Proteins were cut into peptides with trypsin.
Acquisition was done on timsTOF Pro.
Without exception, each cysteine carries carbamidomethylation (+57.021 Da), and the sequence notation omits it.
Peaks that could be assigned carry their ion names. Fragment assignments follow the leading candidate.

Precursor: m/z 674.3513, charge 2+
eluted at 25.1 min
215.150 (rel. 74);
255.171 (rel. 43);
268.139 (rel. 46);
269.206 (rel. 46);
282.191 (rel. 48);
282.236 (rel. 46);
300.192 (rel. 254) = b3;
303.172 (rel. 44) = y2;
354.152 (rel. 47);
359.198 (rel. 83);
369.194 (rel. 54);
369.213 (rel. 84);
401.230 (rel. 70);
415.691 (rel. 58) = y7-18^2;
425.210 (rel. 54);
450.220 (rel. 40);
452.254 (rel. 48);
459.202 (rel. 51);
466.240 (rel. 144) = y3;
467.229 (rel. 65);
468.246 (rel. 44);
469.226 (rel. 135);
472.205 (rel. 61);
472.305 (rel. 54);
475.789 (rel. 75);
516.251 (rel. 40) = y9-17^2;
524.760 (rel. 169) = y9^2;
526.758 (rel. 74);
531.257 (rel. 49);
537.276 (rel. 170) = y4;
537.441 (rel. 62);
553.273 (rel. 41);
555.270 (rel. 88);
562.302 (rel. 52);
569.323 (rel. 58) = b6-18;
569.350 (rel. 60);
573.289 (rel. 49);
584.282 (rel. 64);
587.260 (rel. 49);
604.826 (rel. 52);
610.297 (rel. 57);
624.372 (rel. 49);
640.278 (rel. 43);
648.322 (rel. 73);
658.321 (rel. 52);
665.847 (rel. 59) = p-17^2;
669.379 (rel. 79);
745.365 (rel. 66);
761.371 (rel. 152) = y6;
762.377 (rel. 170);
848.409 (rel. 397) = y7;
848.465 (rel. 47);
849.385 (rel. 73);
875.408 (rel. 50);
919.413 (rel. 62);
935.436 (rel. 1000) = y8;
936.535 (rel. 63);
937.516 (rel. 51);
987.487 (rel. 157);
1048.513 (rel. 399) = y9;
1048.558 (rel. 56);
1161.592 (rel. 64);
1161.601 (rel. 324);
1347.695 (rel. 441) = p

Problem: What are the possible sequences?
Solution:
1. TVVLSSSHAYQR, 99%